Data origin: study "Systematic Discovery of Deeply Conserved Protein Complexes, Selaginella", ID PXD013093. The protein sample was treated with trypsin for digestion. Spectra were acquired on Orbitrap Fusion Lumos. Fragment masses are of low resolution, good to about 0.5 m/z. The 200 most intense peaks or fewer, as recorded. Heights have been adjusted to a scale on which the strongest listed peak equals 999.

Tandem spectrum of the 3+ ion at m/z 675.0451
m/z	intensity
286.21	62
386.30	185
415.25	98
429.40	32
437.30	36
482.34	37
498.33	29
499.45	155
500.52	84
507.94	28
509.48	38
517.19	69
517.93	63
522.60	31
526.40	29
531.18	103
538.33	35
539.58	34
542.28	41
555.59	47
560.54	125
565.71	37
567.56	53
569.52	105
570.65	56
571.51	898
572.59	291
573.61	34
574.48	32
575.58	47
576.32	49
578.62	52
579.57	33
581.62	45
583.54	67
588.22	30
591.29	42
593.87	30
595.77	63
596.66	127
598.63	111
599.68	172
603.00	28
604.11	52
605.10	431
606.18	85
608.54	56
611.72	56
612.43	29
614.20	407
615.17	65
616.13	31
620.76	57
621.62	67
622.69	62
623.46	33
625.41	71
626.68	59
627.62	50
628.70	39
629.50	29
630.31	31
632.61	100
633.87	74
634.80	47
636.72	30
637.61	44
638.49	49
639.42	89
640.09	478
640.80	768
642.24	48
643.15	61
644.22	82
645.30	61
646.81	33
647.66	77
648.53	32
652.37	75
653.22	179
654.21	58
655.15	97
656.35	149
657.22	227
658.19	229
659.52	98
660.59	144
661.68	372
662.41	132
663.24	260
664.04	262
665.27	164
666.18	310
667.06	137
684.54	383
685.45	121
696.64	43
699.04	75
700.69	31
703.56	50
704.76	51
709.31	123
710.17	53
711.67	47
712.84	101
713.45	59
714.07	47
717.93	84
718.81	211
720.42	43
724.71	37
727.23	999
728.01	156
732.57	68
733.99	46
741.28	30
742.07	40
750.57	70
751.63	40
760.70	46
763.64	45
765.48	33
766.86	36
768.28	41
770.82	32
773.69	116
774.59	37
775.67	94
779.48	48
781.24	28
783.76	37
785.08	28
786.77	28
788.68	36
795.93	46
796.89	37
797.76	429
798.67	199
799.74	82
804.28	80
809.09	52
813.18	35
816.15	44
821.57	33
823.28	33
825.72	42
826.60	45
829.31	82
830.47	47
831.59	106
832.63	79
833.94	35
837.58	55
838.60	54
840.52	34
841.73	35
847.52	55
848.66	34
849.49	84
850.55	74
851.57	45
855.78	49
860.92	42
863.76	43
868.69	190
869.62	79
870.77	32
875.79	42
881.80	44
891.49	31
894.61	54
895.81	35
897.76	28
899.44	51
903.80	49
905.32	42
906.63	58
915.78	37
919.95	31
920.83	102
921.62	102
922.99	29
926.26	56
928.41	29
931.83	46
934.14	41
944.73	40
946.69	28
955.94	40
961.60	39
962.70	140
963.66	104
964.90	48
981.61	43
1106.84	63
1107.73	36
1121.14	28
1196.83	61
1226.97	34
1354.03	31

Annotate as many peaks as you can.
{"571.51": "y5", "684.54": "y6 +I", "797.76": "y7 +I", "868.69": "y8 +A", "639.42": "b6", "894.61": "b9 +GVV", "981.61": "b10 +S", "614.20": "b13++ +SSA", "727.23": "b15++ +II", "775.67": "b16++ +P", "569.52": "b12-H2O++", "605.10": "b13-H2O++", "661.68": "b14-H2O++", "572.59": "y5 isotope", "685.45": "y6 isotope", "798.67": "y7 isotope", "869.62": "y8 isotope", "895.81": "b9 isotope"}

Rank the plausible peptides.
- TLLHSSGVVSSSAIIPGEIR | 0.99